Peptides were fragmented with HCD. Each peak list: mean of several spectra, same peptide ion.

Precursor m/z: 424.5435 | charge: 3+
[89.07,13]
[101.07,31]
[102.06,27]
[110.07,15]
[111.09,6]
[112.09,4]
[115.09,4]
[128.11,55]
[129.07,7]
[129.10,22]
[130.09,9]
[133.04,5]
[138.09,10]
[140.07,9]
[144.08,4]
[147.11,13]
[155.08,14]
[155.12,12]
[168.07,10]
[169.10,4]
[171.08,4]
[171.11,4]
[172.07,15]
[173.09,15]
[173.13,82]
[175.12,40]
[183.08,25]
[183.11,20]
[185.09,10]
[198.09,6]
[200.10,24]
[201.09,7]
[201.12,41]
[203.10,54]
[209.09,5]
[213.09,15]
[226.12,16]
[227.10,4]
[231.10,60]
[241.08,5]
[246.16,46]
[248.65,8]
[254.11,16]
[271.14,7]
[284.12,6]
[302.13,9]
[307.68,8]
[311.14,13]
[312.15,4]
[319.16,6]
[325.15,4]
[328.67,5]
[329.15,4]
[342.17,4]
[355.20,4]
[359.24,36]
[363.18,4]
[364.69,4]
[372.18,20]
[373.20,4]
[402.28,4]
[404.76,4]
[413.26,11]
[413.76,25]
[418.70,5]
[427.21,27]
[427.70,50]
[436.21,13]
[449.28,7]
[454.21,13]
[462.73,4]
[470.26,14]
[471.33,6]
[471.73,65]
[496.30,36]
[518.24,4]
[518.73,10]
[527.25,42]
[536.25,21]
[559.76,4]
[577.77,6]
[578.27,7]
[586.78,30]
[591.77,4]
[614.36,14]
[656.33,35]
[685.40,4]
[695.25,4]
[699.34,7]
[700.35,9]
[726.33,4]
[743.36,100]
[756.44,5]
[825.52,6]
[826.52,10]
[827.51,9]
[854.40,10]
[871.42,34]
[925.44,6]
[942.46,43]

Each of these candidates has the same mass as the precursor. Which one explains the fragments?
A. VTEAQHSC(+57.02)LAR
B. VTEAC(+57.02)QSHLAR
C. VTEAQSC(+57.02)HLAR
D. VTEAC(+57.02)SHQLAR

Answer: C
Matched b and y ions: 12 for A, 12 for B, 16 for C and 10 for D.

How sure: secure
Annotated peaks: y1 +R = 175.12, y2 +A = 246.16, y3 +L = 359.24, y4 +H = 496.30, y4++ = 248.65, y5 +C(+57.02) = 656.33, y5++ = 328.67, y6 +S = 743.36, y6++ = 372.18, y7 +Q = 871.42, y7++ = 436.21, y8 +A = 942.46, y8++ = 471.73, y9++ +E = 536.25, y10++ +T = 586.78, b2 +VT = 201.12, y6-NH3 = 726.33, y6-H2O++ = 363.18, y7-NH3 = 854.40, y7-H2O++ = 427.21, y7-NH3++ = 427.70, y8-NH3 = 925.44, y8-H2O++ = 462.73, y9-H2O++ = 527.25, y10-H2O++ = 577.77, b2-H2O = 183.11, b3-H2O = 312.15, a2 = 173.13, int(EA-CO) = 173.09, int(EA-H2O) = 183.08, int(AQ) = 200.10, int(EA) = 201.09, int(TE-CO) = 203.10, int(TE-H2O) = 213.09, int(TE) = 231.10, int(TEA-H2O) = 284.12, int(TEA) = 302.13, int(EAQ-H2O) = 311.14, int(EAQ) = 329.15, imm. Q = 101.07, imm. E = 102.06, imm. H = 110.07, imm. R-NH3 = 112.09, imm. C(cam) = 133.04, y10-H2O++ 13C = 578.27